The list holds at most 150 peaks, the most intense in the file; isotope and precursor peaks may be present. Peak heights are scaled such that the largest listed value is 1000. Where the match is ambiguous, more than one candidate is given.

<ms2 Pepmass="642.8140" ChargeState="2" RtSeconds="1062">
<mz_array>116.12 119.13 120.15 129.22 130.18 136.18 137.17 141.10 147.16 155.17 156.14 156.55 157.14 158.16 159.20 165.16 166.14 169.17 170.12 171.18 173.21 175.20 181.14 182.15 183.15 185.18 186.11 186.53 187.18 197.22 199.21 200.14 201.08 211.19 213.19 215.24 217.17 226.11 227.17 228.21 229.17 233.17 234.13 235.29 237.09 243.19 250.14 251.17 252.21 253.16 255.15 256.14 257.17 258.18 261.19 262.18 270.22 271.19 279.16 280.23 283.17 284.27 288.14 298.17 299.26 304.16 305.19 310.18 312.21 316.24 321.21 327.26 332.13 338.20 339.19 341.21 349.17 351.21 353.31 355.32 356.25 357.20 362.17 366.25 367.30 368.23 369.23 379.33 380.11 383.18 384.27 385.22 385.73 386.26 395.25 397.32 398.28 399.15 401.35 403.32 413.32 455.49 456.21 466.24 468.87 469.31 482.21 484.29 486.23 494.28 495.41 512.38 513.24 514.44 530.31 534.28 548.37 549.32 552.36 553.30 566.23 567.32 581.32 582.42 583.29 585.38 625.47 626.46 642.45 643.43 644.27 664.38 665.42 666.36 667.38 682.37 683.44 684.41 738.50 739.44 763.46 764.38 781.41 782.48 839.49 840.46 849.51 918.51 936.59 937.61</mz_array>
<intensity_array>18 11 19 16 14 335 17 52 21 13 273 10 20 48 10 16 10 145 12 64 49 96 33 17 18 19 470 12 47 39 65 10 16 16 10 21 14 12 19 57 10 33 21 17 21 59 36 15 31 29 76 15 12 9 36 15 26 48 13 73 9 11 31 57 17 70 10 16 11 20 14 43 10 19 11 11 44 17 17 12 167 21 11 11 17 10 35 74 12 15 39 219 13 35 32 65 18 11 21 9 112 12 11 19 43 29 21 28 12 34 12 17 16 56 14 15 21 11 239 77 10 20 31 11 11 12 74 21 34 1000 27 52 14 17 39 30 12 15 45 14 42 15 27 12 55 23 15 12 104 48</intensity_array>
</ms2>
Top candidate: ANYPTADPVTVH
P(correct): 0.99
Elemental formula: C57H85N15O19
Error: -0.9 ppm
Share of listed intensity explained: 35%
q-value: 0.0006
Protein: Large ribosomal subunit protein eL6 (409479, A0A7M7GLH5)
Taxon: Apis mellifera
Precursor neutral mass: 1283.613 Da
Order taken from the database: A1-N2, P8-V9
Fragment matches: 136.18 immonium Y, 156.14 y1, 158.16 a2, 169.17 b2-NH3, 186.11 b2, 255.15 y2, 321.21 a3, 332.13 b3-NH3, 338.20 y3-H2O, 349.17 b3, 356.25 y3, 357.20 y3 isotope, 468.87 y9++, 530.31 b5-NH3, 552.36 y5, 553.30 y5 isotope, 667.38 y6, 738.50 y7, 739.44 y7 isotope, 839.49 y8, 840.46 y8 isotope, 918.51 y9-H2O, 936.59 y9, 937.61 y9 isotope

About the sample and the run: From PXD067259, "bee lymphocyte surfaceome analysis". The sample material stems from Apis mellifera. Recorded for this sample: material: hemocytes; extract: cell-surface tryptic shaving peptides. Proteolysis was carried out with trypsin. Tandem mass spectra were obtained on Orbitrap Exploris 240 by means of HCD fragmentation. Fragment m/z values are accurate only to about 0.5.